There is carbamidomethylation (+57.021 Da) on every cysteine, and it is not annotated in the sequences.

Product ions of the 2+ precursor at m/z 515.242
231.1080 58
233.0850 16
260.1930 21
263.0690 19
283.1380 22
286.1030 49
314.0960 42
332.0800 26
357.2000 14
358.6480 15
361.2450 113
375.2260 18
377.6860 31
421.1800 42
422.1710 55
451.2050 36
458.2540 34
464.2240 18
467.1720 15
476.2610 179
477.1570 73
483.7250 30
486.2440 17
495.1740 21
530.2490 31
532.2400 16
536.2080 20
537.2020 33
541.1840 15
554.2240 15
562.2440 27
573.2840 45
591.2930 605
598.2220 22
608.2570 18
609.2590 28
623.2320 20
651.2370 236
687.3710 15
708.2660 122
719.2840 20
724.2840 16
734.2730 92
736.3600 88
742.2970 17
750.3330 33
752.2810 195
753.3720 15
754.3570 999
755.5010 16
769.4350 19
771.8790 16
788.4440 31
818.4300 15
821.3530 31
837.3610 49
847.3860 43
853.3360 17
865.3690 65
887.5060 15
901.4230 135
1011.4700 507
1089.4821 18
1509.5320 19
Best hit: QFYDDTLK
Certainty: firm, 99%
Other possibilities: none in contention
Formula: C47H68N10O16
Theoretical neutral mass: 1028.4815 Da
Matched intensity: 62%
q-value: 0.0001
From protein: fumarate reductase (NADH) (PDIGIT_LOCUS4557, A0A9W4UC20)
Location: 67-74
Protein's organism: Periconia digitata
Order not fixed by the main ion series: L7-K8
Fragment assignments: 754.3570 is y6, 591.2930 is y5, 651.2370 is b5-H2O, 752.2810 is b6-H2O, 476.2610 is y4, 901.4230 is y7, 361.2450 is y3, 736.3600 is y6-H2O, 865.3690 is b7-H2O, 422.1710 is b3-NH3, 573.2840 is y5-H2O, 421.1800 is b3-H2O, 458.2540 is y4-H2O, 537.2020 is b4-NH3, 377.6860 is y6^2, 260.1930 is y2, 536.2080 is b4-H2O, 554.2240 is b4

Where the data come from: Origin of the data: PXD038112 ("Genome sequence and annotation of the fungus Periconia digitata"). The sample originates from Periconia digitata. Sample details: strain: Y3 (CNCM I-4278); material: mycelium. Digestion enzyme: trypsin. MS instrument: timsTOF Pro.